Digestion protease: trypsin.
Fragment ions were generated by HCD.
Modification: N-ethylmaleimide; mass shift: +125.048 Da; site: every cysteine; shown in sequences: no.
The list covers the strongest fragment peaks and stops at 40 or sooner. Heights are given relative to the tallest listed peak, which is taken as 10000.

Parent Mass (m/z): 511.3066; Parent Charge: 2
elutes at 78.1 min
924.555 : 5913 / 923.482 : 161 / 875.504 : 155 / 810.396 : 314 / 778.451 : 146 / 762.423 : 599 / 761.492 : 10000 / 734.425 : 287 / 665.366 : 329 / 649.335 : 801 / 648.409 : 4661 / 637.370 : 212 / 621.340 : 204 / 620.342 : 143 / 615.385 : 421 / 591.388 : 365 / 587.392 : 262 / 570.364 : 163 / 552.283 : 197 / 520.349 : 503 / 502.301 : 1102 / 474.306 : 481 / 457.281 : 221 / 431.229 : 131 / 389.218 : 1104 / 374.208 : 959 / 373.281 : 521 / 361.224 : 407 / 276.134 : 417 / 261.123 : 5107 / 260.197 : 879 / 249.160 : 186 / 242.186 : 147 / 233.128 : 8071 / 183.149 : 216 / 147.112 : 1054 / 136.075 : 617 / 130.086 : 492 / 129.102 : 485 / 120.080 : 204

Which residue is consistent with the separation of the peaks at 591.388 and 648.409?
Peak-to-peak difference 57.021; matches glycine (G), residue mass 57.021.

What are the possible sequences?
PYLGAFLLK (prob. 99%)

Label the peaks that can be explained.
761.492 = y7; 233.128 = a2; 924.555 = y8; 261.123 = b2; 648.409 = y6; 389.218 = int. LGAF; 502.301 = p-H2O 2+; 147.112 = y1; 374.208 = b3; 260.197 = y2; 649.335 = b6; 136.075 = imm Y; 762.423 = b7; 373.281 = y3; 520.349 = y4; 130.086 = y1-NH3; 129.102 = y1-H2O; 276.134 = int. GAF; 591.388 = y5; 734.425 = a7; 621.340 = a6; 120.080 = imm F; 875.504 = b8; 242.186 = y2-H2O; 431.229 = b4

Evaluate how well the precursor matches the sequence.
Theoretical m/z = 511.3077, thus error = -2.1 ppm.

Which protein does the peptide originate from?
Lon protease homolog, mitochondrial (PIM1, A0A511K8W9, Rhodotorula toruloides), residues 222 to 230; number of other genes with the same peptide: 1.

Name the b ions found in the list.
b2, b3, b4, b6, b7 and b8.